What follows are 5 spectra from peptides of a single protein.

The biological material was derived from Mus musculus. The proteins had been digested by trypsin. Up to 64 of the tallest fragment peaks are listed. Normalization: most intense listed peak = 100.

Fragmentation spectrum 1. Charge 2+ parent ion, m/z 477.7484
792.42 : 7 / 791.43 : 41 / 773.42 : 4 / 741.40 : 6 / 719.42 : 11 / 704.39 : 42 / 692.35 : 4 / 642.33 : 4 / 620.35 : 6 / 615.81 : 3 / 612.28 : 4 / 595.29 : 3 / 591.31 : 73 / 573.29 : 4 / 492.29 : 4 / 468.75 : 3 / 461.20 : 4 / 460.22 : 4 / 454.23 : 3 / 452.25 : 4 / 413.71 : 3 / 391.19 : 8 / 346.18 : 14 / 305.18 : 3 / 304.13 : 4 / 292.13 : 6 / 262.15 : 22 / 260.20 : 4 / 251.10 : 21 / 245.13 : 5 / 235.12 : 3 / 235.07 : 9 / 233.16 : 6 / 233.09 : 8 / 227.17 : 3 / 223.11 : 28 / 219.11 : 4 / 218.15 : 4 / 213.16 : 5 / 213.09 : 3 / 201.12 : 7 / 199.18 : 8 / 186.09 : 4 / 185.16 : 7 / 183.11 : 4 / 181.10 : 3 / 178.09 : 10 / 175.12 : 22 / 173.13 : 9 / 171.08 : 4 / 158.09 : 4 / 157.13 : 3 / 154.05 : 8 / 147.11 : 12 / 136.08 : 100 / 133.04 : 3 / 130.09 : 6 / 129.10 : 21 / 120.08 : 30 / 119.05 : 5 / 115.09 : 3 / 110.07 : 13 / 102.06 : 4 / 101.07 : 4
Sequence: YSILSESR
Assignment confidence: confident
Other candidates: none found
Peaks accounted for:
792.42 : 7 "?" / 791.43 : 41 "y7" / 773.42 : 4 "y7-H2O" / 741.40 : 6 "?" / 719.42 : 11 "?" / 704.39 : 42 "y6" / 692.35 : 4 "?" / 642.33 : 4 "?" / 620.35 : 6 "?" / 615.81 : 3 "?" / 612.28 : 4 "?" / 595.29 : 3 "?" / 591.31 : 73 "y5" / 573.29 : 4 "y5-H2O" / 492.29 : 4 "?" / 468.75 : 3 "parent-H2O(2+)" / 461.20 : 4 "y4-NH3" / 460.22 : 4 "y4-H2O" / 454.23 : 3 "?" / 452.25 : 4 "?" / 413.71 : 3 "?" / 391.19 : 8 "y3" / 346.18 : 14 "b3-H2O" / 305.18 : 3 "?" / 304.13 : 4 "?" / 292.13 : 6 "?" / 262.15 : 22 "y2" / 260.20 : 4 "?" / 251.10 : 21 "b2" / 245.13 : 5 "y2-NH3" / 235.12 : 3 "?" / 235.07 : 9 "?" / 233.16 : 6 "?" / 233.09 : 8 "b2-H2O" / 227.17 : 3 "int IL" / 223.11 : 28 "a2" / 219.11 : 4 "?" / 218.15 : 4 "?" / 213.16 : 5 "?" / 213.09 : 3 "?" / 201.12 : 7 "int SI" / 199.18 : 8 "int IL-CO" / 186.09 : 4 "?" / 185.16 : 7 "?" / 183.11 : 4 "int SI-H2O" / 181.10 : 3 "?" / 178.09 : 10 "?" / 175.12 : 22 "y1" / 173.13 : 9 "int SI-CO" / 171.08 : 4 "?" / 158.09 : 4 "y1-NH3" / 157.13 : 3 "?" / 154.05 : 8 "?" / 147.11 : 12 "?" / 136.08 : 100 "imm Y" / 133.04 : 3 "?" / 130.09 : 6 "?" / 129.10 : 21 "?" / 120.08 : 30 "?" / 119.05 : 5 "?" / 115.09 : 3 "?" / 110.07 : 13 "?" / 102.06 : 4 "imm E" / 101.07 : 4 "?"

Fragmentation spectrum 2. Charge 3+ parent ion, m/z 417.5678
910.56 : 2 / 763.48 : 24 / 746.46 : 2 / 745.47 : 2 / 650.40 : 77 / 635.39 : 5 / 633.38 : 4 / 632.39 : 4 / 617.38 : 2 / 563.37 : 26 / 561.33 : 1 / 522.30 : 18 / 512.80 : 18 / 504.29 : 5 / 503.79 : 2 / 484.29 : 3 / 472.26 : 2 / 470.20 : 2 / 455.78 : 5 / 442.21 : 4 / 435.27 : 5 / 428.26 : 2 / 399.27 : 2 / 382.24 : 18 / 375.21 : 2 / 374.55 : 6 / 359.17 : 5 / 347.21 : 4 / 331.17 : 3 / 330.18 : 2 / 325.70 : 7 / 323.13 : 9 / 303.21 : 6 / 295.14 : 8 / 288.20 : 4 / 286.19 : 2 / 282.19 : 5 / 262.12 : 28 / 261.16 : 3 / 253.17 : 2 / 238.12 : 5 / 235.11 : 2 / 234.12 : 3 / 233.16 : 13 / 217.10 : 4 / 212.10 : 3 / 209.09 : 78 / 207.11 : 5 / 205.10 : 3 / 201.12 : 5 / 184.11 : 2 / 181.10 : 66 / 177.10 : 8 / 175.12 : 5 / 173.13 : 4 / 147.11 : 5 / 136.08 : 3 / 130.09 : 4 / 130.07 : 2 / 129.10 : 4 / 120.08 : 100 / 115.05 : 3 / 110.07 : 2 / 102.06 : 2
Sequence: EPGGFLSFLRK
Assignment confidence: confident
Other candidates: none found
Peaks accounted for:
910.56 : 2 "y7" / 763.48 : 24 "y6" / 746.46 : 2 "y6-NH3" / 745.47 : 2 "y6-H2O" / 650.40 : 77 "y5" / 635.39 : 5 "?" / 633.38 : 4 "?" / 632.39 : 4 "y5-H2O" / 617.38 : 2 "?" / 563.37 : 26 "y4" / 561.33 : 1 "y10(2+)" / 522.30 : 18 "?" / 512.80 : 18 "y9(2+)" / 504.29 : 5 "y9-NH3(2+)" / 503.79 : 2 "y9-H2O(2+)" / 484.29 : 3 "y8(2+)" / 472.26 : 2 "int PGGFL" / 470.20 : 2 "b5-H2O" / 455.78 : 5 "y7(2+)" / 442.21 : 4 "?" / 435.27 : 5 "?" / 428.26 : 2 "?" / 399.27 : 2 "y3-NH3" / 382.24 : 18 "y6(2+)" / 375.21 : 2 "?" / 374.55 : 6 "y10(3+)" / 359.17 : 5 "int PGGF" / 347.21 : 4 "?" / 331.17 : 3 "?" / 330.18 : 2 "?" / 325.70 : 7 "y5(2+)" / 323.13 : 9 "b4-H2O" / 303.21 : 6 "y2" / 295.14 : 8 "?" / 288.20 : 4 "?" / 286.19 : 2 "y2-NH3" / 282.19 : 5 "y4(2+)" / 262.12 : 28 "int GGF" / 261.16 : 3 "int FL" / 253.17 : 2 "?" / 238.12 : 5 "?" / 235.11 : 2 "int SF" / 234.12 : 3 "?" / 233.16 : 13 "int FL-CO" / 217.10 : 4 "int SF-H2O" / 212.10 : 3 "int PGG" / 209.09 : 78 "b2-H2O" / 207.11 : 5 "int SF-CO" / 205.10 : 3 "int GF" / 201.12 : 5 "int LS" / 184.11 : 2 "?" / 181.10 : 66 "?" / 177.10 : 8 "int GF-CO" / 175.12 : 5 "?" / 173.13 : 4 "int LS-CO" / 147.11 : 5 "y1" / 136.08 : 3 "?" / 130.09 : 4 "y1-NH3" / 130.07 : 2 "?" / 129.10 : 4 "y1-H2O" / 120.08 : 100 "imm F" / 115.05 : 3 "int GG" / 110.07 : 2 "?" / 102.06 : 2 "a1"

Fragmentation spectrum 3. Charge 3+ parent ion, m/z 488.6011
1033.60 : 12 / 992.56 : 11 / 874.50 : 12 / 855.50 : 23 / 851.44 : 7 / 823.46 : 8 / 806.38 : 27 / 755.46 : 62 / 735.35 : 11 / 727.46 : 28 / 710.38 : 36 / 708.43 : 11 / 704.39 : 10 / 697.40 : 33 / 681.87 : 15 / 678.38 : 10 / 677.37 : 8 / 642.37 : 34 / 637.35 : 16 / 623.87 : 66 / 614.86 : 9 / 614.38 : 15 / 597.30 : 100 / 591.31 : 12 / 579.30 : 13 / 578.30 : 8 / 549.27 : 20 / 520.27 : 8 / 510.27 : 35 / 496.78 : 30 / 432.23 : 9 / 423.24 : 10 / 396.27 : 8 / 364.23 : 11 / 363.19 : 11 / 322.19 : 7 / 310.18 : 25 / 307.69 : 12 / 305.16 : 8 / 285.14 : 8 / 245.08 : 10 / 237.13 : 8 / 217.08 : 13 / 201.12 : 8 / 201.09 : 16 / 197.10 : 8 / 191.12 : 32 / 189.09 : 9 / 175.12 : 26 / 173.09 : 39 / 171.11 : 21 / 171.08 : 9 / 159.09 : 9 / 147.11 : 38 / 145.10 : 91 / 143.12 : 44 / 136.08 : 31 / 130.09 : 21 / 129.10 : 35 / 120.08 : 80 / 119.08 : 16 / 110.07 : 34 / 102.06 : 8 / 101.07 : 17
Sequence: TAEAVHFATLLYK
Assignment confidence: confident
Other candidates: none found
Peaks accounted for:
1033.60 : 12 "?" / 992.56 : 11 "y8" / 874.50 : 12 "?" / 855.50 : 23 "y7" / 851.44 : 7 "?" / 823.46 : 8 "?" / 806.38 : 27 "?" / 755.46 : 62 "?" / 735.35 : 11 "?" / 727.46 : 28 "?" / 710.38 : 36 "?" / 708.43 : 11 "y6" / 704.39 : 10 "?" / 697.40 : 33 "?" / 681.87 : 15 "y12(2+)" / 678.38 : 10 "?" / 677.37 : 8 "?" / 642.37 : 34 "?" / 637.35 : 16 "y11-H2O(2+)" / 623.87 : 66 "?" / 614.86 : 9 "?" / 614.38 : 15 "?" / 597.30 : 100 "?" / 591.31 : 12 "?" / 579.30 : 13 "?" / 578.30 : 8 "?" / 549.27 : 20 "?" / 520.27 : 8 "?" / 510.27 : 35 "?" / 496.78 : 30 "y8(2+)" / 432.23 : 9 "?" / 423.24 : 10 "?" / 396.27 : 8 "?" / 364.23 : 11 "?" / 363.19 : 11 "?" / 322.19 : 7 "?" / 310.18 : 25 "y2" / 307.69 : 12 "?" / 305.16 : 8 "?" / 285.14 : 8 "?" / 245.08 : 10 "?" / 237.13 : 8 "?" / 217.08 : 13 "?" / 201.12 : 8 "?" / 201.09 : 16 "?" / 197.10 : 8 "?" / 191.12 : 32 "?" / 189.09 : 9 "?" / 175.12 : 26 "?" / 173.09 : 39 "b2" / 171.11 : 21 "?" / 171.08 : 9 "?" / 159.09 : 9 "?" / 147.11 : 38 "y1" / 145.10 : 91 "a2" / 143.12 : 44 "?" / 136.08 : 31 "imm Y" / 130.09 : 21 "y1-NH3" / 129.10 : 35 "y1-H2O" / 120.08 : 80 "imm F" / 119.08 : 16 "?" / 110.07 : 34 "imm H" / 102.06 : 8 "imm E" / 101.07 : 17 "?"
Further peaks fit a co-eluting peptide: AFGRPILLSSTFR [z=3] - y1 175.12, y2 322.19, b4 432.23, y4 510.27, y5 597.30, b6 642.37, y6 710.38, b7 755.46, y9 1033.60

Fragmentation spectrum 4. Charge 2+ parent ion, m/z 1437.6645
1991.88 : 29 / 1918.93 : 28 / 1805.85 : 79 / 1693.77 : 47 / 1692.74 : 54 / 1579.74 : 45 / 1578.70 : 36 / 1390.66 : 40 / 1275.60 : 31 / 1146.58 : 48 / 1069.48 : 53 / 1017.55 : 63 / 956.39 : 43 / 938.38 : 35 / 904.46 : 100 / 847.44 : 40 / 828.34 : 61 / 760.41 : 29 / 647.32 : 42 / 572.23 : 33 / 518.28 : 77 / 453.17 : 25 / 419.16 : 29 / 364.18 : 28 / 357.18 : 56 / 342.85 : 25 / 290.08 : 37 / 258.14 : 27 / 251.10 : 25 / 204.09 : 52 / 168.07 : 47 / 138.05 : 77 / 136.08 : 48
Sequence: YGESYLDQILNGMDEELGSLEELEK
Assignment confidence: confident
Other candidates: none found
Peaks accounted for:
1991.88 : 29 "?" / 1918.93 : 28 "y17" / 1805.85 : 79 "y16" / 1693.77 : 47 "?" / 1692.74 : 54 "y15" / 1579.74 : 45 "?" / 1578.70 : 36 "y14" / 1390.66 : 40 "y12" / 1275.60 : 31 "?" / 1146.58 : 48 "y10" / 1069.48 : 53 "b9" / 1017.55 : 63 "y9" / 956.39 : 43 "b8" / 938.38 : 35 "b8-H2O" / 904.46 : 100 "y8" / 847.44 : 40 "y7" / 828.34 : 61 "b7" / 760.41 : 29 "y6" / 647.32 : 42 "y5" / 572.23 : 33 "?" / 518.28 : 77 "y4" / 453.17 : 25 "?" / 419.16 : 29 "b4-H2O" / 364.18 : 28 "?" / 357.18 : 56 "int LDQ" / 342.85 : 25 "?" / 290.08 : 37 "?" / 258.14 : 27 "y2-H2O" / 251.10 : 25 "int SY" / 204.09 : 52 "?" / 168.07 : 47 "?" / 138.05 : 77 "?" / 136.08 : 48 "imm Y"

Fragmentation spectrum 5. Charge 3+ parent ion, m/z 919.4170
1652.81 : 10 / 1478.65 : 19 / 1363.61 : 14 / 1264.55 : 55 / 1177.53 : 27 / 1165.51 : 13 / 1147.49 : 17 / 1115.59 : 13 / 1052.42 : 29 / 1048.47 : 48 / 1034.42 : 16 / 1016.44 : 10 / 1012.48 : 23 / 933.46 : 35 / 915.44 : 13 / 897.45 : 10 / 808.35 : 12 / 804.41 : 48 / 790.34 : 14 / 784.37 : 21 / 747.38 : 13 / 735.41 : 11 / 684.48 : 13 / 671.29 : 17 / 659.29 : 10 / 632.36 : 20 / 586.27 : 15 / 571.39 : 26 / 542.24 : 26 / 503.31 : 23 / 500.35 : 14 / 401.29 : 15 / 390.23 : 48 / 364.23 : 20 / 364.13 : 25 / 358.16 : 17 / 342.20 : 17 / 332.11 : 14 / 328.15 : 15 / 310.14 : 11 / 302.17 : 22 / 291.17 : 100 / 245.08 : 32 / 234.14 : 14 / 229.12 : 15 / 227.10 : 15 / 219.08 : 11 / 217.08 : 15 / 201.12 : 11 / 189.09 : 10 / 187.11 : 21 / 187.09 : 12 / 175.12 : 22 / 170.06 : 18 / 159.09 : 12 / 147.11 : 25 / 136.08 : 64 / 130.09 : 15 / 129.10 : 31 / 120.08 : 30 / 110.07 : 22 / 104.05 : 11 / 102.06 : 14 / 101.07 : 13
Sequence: MSYPETVDEILDVSEDEGDELVGSK
Assignment confidence: confident
Other candidates: none found
Peaks accounted for:
1652.81 : 10 "?" / 1478.65 : 19 "y14" / 1363.61 : 14 "y13" / 1264.55 : 55 "y12" / 1177.53 : 27 "y11" / 1165.51 : 13 "b10" / 1147.49 : 17 "b10-H2O" / 1115.59 : 13 "?" / 1052.42 : 29 "b9" / 1048.47 : 48 "y10" / 1034.42 : 16 "b9-H2O" / 1016.44 : 10 "?" / 1012.48 : 23 "?" / 933.46 : 35 "y9" / 915.44 : 13 "y9-H2O" / 897.45 : 10 "?" / 808.35 : 12 "b7" / 804.41 : 48 "y8" / 790.34 : 14 "b7-H2O" / 784.37 : 21 "?" / 747.38 : 13 "y7" / 735.41 : 11 "?" / 684.48 : 13 "?" / 671.29 : 17 "int PETVDE" / 659.29 : 10 "?" / 632.36 : 20 "y6" / 586.27 : 15 "?" / 571.39 : 26 "?" / 542.24 : 26 "int PETVD" / 503.31 : 23 "y5" / 500.35 : 14 "?" / 401.29 : 15 "?" / 390.23 : 48 "y4" / 364.23 : 20 "?" / 364.13 : 25 "b3-H2O" / 358.16 : 17 "int DEI" / 342.20 : 17 "int ILD" / 332.11 : 14 "int SED" / 328.15 : 15 "int PET" / 310.14 : 11 "int PET-H2O" / 302.17 : 22 "?" / 291.17 : 100 "y3" / 245.08 : 32 "int DE" / 234.14 : 14 "y2" / 229.12 : 15 "int LD" / 227.10 : 15 "int PE" / 219.08 : 11 "b2" / 217.08 : 15 "int SE" / 201.12 : 11 "int TV" / 189.09 : 10 "int SE-CO" / 187.11 : 21 "y4-NH3(2+)" / 187.09 : 12 "?" / 175.12 : 22 "?" / 170.06 : 18 "?" / 159.09 : 12 "?" / 147.11 : 25 "y1" / 136.08 : 64 "imm Y" / 130.09 : 15 "y1-NH3" / 129.10 : 31 "y1-H2O" / 120.08 : 30 "?" / 110.07 : 22 "?" / 104.05 : 11 "imm M" / 102.06 : 14 "imm E" / 101.07 : 13 "?"

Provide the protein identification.
Ankyrin-1 (Ank1, Q02357).